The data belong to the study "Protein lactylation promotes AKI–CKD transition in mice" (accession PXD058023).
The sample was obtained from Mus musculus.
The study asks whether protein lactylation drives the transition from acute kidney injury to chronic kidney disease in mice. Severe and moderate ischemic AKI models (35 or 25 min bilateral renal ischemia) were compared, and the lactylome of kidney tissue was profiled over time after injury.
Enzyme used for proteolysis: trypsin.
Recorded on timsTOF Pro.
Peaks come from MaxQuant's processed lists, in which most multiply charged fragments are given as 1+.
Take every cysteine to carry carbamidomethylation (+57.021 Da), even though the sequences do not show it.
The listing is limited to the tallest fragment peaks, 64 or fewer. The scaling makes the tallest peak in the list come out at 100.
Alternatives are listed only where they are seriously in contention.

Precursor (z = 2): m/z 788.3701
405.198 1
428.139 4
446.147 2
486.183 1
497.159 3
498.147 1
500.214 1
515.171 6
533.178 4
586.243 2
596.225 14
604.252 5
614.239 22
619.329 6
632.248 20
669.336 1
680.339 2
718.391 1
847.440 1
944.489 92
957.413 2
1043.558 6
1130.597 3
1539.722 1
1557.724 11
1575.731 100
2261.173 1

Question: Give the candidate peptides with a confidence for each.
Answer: ESNDSVPEVK(+86.04)EEK
Confidence: 0.90
Other candidates: -

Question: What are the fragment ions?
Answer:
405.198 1 y3
428.139 4 b4-18
446.147 2 b4
486.183 1 unknown
497.159 3 unknown
498.147 1 unknown
500.214 1 unknown
515.171 6 b5-18
533.178 4 b5
586.243 2 unknown
596.225 14 unknown
604.252 5 a6
614.239 22 b6-18
619.329 6 y4
632.248 20 b6
669.336 1 unknown
680.339 2 y11^2
718.391 1 y5
847.440 1 y6
944.489 92 y7
957.413 2 b9
1043.558 6 y8
1130.597 3 y9
1539.722 1 unknown
1557.724 11 unknown
1575.731 100 prec
2261.173 1 unknown

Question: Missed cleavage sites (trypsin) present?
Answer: Count: 0.

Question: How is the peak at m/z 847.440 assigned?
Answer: The annotation at m/z 847.440 is y6, which stands for the last 6 residues (EVKEEK), charge 1+.

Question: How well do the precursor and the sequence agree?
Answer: Against the calculated m/z of 788.3729, the error is -3.5 ppm.